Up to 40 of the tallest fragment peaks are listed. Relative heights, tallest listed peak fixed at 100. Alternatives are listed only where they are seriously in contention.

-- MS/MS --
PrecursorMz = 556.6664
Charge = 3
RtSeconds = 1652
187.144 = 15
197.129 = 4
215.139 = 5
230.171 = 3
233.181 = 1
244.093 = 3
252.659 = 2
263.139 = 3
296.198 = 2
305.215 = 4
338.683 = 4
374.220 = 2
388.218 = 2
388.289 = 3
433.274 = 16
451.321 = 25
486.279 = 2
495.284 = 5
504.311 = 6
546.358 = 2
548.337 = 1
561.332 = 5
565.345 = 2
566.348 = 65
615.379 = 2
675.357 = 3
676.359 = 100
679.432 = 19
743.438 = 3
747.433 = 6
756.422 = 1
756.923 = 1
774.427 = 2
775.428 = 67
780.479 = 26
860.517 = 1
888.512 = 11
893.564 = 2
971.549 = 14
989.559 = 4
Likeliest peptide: (tmtpro)-QAGDVITIDK(tmtpro)
Confidence: confident
Lower-ranked matches: -
Chemical formula: C61[13C]14H128N14[15N]4O23
Calculated mass: 1666.9751 Da
Precursor mass error: +1.4 ppm
Bond coverage: 9 of 9
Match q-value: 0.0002
Source protein: RuvB-like 2 (Ruvbl2, Q9WTM5)
Precursor neutral mass: 1666.977 Da
Termini: one end was not made by the enzyme
Identified fragments: 676.359 is b4; 775.428 is b5; 566.348 is y2; 780.479 is y4; 451.321 is y1; 679.432 is y3; 433.274 is b1; 187.144 is IT-CO internal; 971.549 is b7-H2O; 888.512 is b6; 747.433 is a5; 504.311 is b2; 215.139 is IT internal; 561.332 is b3; 305.215 is whole tag; 197.129 is IT-H2O internal; 989.559 is b7; 244.093 is AGD internal; 893.564 is y5; 860.517 is a6; 548.337 is y2-H2O

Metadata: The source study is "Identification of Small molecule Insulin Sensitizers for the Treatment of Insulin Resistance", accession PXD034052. Sampled organism(s): Mus musculus. Conditions of this sample: multiplex: pooled TMTpro-16plex channels of mixed experimental conditions. The peptides result from digestion with trypsin. Spectra were acquired by HCD fragmentation; the instrument was Orbitrap Eclipse.